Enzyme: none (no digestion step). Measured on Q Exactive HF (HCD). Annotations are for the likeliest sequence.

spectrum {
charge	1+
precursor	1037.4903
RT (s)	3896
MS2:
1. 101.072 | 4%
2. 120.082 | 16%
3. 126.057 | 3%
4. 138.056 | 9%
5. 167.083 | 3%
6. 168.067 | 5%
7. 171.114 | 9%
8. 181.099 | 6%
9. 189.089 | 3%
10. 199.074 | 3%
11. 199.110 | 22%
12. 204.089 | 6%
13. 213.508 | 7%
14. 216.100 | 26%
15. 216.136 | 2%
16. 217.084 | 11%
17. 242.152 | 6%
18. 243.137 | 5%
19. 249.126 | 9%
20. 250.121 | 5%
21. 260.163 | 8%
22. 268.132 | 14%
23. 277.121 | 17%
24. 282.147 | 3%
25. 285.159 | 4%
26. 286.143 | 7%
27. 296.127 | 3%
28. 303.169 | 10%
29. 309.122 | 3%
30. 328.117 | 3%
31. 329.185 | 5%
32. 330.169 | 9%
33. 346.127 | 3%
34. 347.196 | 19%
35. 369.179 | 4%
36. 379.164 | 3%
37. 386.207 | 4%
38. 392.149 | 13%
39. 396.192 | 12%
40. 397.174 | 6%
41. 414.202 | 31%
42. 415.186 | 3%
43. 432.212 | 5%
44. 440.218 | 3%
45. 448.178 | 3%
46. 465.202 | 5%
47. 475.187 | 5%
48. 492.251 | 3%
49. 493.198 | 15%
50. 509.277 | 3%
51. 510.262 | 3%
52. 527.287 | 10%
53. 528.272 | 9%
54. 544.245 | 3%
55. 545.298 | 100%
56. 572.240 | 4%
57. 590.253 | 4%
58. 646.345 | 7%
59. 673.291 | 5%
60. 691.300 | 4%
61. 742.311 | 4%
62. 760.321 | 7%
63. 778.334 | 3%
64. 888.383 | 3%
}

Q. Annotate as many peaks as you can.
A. 260.163 is y2 | 347.196 is y3 | 545.298 is y5 | 646.345 is y6 | 277.121 is b2 | 392.149 is b3 | 493.198 is b4 | 590.253 is b5 | 691.300 is b6 | 778.334 is b7 | 242.152 is y2-18 | 329.185 is y3-18 | 527.287 is y5-18 | 528.272 is y5-17 | 475.187 is b4-18 | 572.240 is b5-18 | 673.291 is b6-18 | 760.321 is b7-18 | 888.383 is b8-18 | 249.126 is a2 | 465.202 is a4 | 171.114 is int TP-28 | 181.099 is int TP-18 | 189.089 is int TS | 199.074 is int DT-18 | 199.110 is int TP | 216.100 is int SQ | 217.084 is int DT | 268.132 is int PTS-18 | 286.143 is int PTS | 328.117 is int EDT-18 | 346.127 is int EDT | 414.202 is int PTSQ | 415.186 is int DTPT | 101.072 is immonium Q | 120.082 is immonium F

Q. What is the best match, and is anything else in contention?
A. FEDTPTSQL
Assignment confidence: 0.99